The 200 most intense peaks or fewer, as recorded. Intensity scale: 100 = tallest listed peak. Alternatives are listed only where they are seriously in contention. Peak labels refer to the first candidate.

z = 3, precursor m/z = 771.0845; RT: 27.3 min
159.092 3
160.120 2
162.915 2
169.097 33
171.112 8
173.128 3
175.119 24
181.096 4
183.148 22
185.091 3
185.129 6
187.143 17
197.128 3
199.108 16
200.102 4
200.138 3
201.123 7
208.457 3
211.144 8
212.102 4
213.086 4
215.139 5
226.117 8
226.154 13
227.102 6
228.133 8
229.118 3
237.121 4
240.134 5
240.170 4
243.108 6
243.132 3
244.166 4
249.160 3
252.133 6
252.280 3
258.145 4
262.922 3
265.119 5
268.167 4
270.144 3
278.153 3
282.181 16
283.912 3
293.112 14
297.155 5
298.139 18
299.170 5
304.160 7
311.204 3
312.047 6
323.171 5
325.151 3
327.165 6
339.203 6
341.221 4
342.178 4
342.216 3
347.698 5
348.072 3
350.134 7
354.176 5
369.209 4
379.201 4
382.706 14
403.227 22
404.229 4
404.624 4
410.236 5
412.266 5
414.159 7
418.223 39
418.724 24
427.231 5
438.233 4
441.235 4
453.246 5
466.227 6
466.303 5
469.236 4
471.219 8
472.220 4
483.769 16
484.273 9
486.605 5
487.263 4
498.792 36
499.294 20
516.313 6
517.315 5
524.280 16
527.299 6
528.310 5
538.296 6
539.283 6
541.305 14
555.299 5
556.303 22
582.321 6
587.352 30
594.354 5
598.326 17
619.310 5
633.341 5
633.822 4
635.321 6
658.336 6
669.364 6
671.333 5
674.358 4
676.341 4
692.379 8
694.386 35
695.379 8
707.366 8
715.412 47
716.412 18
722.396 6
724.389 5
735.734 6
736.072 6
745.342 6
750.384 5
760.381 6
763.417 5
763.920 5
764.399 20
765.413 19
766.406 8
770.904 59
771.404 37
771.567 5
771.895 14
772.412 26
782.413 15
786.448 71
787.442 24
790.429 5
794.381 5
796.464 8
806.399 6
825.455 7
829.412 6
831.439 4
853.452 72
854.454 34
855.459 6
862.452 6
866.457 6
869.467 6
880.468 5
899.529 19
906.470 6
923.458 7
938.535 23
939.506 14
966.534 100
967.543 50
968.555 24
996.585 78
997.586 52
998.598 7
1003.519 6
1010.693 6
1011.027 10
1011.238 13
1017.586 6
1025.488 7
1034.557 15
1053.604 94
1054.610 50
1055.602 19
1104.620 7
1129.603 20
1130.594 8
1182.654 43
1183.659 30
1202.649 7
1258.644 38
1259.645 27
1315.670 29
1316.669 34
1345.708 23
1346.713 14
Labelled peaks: 175.12 is y1, 304.16 is y2, 403.23 is y3, 516.31 is y4, 587.35 is y5, 715.41 is y6, 786.45 is y7, 899.53 is y8, 996.59 is y9, 498.79 is y9++, 1053.60 is y10, 527.30 is y10++, 1182.65 is y11, 1345.71 is y12, 765.41 is y14++, 412.27 is b4, 541.31 is b5, 598.33 is b6, 695.38 is b7, 782.41 is b8, 853.45 is b9, 427.23 is b9++, 966.53 is b10, 483.77 is b10++, 1129.60 is b11, 1258.64 is b12, 1315.67 is b13, 658.34 is b13++, 763.42 is b15++, 524.28 is b5-NH3, 764.40 is b8-H2O, 382.71 is b8-H2O++, 418.22 is b9-H2O++, 556.30 is b11-H2O++, 825.46 is a9, 938.54 is a10, 183.15 is int PI-CO, 185.09 is int PS, 185.13 is int IA, 200.10 is int AQ, 201.12 is int VE-CO, 211.14 is int PI, 229.12 is int VE, 265.12 is int YE-CO, 268.17 is int GPI, 282.18 is int PIA, 293.11 is int YE, 339.20 is int GPIA, 350.13 is int YEG, 410.24 is int PIAQ, 404.23 is y3 isotope, 418.72 is b9-H2O++ isotope, 484.27 is b10++ isotope, 499.29 is y9++ isotope, 716.41 is y6 isotope, 763.92 is b15++ isotope, 854.45 is b9 isotope, 855.46 is b9 2nd isotope, 967.54 is b10 isotope, 968.56 is b10 2nd isotope, 997.59 is y9 isotope, 998.60 is y9 2nd isotope, 1054.61 is y10 isotope, 1183.66 is y11 isotope, 1259.65 is b12 isotope, 1316.67 is b13 isotope, 1346.71 is y12 isotope
Suggested sequence: RIAAEGPSALYEGPIAQAIVER [0.99]
Mods: none; Molecular formula: C102H167N29O32; Precursor mass error: -0.7 ppm; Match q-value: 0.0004; Source protein: Glutathione hydrolase proenzyme (CCNA_00565, A0A0H3C5S0); Location: 232-253; Neutral mass: 2310.232 Da; Order not shown by the fragments: R1-A4

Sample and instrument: Sample organism: Caulobacter vibrioides NA1000. Cells lysed by pressure disruption, TCA/acetone protein precipitation, Lys-C/trypsin digestion, SCX fractionation, Fe-IMAC phosphopeptide enrichment; nano-LC C18 reversed phase, Q Exactive data-dependent MS/MS, positive mode. For digestion, trypsin was used. Setup: Q Exactive, HCD.